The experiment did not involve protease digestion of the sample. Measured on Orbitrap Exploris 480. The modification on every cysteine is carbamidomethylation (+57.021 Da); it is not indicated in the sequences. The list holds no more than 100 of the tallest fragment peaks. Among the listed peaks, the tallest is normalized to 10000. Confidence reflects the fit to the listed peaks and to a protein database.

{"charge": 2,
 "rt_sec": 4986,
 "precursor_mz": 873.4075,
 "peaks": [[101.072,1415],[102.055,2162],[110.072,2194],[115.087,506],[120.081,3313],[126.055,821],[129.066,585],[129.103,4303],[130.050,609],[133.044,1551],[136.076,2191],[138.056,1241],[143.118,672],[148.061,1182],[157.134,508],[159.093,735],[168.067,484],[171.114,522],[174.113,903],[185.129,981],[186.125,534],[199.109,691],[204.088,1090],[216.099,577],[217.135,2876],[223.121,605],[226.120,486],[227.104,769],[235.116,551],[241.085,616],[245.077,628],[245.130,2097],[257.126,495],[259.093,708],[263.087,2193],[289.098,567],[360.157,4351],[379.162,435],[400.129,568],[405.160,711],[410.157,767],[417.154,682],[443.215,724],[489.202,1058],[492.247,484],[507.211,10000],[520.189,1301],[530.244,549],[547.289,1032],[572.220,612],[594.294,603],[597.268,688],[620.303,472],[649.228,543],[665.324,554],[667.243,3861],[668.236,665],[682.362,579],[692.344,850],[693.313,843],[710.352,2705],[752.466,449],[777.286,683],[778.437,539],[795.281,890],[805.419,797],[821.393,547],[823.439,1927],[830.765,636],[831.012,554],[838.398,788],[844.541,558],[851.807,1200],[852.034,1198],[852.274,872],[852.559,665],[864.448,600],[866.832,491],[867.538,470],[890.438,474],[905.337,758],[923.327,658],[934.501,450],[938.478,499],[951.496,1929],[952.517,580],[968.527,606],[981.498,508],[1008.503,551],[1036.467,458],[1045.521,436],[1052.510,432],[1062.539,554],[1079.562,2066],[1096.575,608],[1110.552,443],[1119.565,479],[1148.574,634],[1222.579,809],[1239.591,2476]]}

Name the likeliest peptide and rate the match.
IAFSQYLQQCPFDE, probability 90%

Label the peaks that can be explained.
101.07 → imm. Q
102.06 → imm. E
120.08 → imm. F
130.05 → y1-H2O+
133.04 → imm. C(cam)
136.08 → imm. Y
148.06 → y1+
157.13 → a2+
185.13 → b2+
216.10 → SQ internal
217.14 → PF-CO internal
245.08 → y2-H2O+
245.13 → PF internal
257.13 → QQ internal
263.09 → y2+
289.10 → QC internal
360.16 → PFD internal
379.16 → SQY internal
405.16 → CPF internal
410.16 → y3+
417.15 → QQC internal
489.20 → y4-H2O+
492.25 → SQYL internal
507.21 → y4+
520.19 → CPFD internal
530.24 → LQQC internal
547.29 → b5+
649.23 → y5-H2O+
667.24 → y5+
682.36 → a6+
692.34 → b6-H2O+
710.35 → b6+
777.29 → y6-H2O+
805.42 → b7-H2O+
823.44 → b7+
951.50 → b8+
1062.54 → b9-NH3+
1079.56 → b9+
1239.59 → b10+